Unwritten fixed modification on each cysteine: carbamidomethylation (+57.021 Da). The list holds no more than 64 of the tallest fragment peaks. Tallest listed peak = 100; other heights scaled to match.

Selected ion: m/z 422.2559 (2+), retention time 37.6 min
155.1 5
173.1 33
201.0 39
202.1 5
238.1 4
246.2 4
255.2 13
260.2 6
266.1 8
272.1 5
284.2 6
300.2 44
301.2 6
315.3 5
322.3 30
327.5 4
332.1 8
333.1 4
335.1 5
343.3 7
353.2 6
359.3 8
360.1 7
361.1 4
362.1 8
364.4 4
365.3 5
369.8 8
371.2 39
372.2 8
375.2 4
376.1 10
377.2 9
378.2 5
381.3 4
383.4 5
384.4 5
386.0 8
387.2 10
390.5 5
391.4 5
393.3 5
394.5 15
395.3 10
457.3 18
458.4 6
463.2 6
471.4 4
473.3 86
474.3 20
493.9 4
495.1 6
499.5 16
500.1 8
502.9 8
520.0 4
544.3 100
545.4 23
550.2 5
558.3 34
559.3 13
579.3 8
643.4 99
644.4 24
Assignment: SLVAGGLAR
Reliability: 0.99
Competing matches: none found
Precursor error: -0.2 ppm | Share of listed intensity explained: 61% | Bond coverage: 5 of 8 | Source protein: S-adenosylmethionine synthase (TCDM_02068, V5B756) | Observed mass: 842.497 Da
Marked peaks: 246.2 (y2) | 359.3 (y3) | 473.3 (y5) | 544.3 (y6) | 643.4 (y7) | 322.3 (y7++) | 201.0 (b2) | 300.2 (b3) | 371.2 (b4) | 353.2 (b4-H2O) | 173.1 (a2) | 272.1 (a3) | 372.2 (b4 isotope) | 474.3 (y5 isotope) | 545.4 (y6 isotope) | 644.4 (y7 isotope)

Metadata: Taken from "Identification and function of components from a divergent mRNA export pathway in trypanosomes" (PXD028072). The material is from Trypanosoma cruzi Dm28c. Sample details: strain: Dm28c; genotype: wild type. enzyme=trypsin. Mass spectrometer used: LTQ Orbitrap XL ETD. Expect fragment mass errors of up to 0.5 m/z.